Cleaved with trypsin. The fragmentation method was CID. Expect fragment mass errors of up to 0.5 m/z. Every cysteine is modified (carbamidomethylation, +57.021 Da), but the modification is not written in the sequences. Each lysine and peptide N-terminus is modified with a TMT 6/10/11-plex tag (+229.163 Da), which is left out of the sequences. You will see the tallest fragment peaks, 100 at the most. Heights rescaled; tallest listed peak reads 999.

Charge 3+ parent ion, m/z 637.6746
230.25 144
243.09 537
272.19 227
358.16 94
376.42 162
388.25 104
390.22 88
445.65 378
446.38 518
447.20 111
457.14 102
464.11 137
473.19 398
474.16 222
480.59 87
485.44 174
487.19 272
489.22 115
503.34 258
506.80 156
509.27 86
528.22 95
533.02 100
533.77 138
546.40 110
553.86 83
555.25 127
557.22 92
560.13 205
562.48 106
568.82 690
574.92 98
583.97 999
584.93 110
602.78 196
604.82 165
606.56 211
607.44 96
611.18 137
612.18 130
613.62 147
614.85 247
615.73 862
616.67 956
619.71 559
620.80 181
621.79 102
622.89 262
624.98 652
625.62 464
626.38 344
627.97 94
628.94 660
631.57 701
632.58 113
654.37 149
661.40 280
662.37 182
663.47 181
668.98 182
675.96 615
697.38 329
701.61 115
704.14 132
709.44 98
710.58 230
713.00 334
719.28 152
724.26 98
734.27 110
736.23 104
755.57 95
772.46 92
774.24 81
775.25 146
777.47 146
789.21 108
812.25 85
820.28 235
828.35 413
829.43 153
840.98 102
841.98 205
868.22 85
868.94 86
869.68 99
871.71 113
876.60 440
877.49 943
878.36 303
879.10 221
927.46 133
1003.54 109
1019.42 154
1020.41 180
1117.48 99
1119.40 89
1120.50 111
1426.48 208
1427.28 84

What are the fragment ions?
[(243.09, "y4²⁺"), (272.19, "y2"), (358.16, "b1"), (487.19, "b2"), (528.22, "b7²⁺"), (631.57, "prec-H2O³⁺"), (697.38, "b4"), (713.00, "y13²⁺"), (777.47, "y14²⁺"), (820.28, "b13²⁺"), (828.35, "b5"), (829.43, "b5 iso1"), (868.94, "b14²⁺"), (927.46, "b6")]

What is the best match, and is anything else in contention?
- QEPLMVQANADGRPR	confident, 99%

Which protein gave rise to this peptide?
Tubby protein homolog (TUB, P50607, Homo sapiens), residues 43 to 57; the same sequence is also encoded elsewhere (other genes: 1).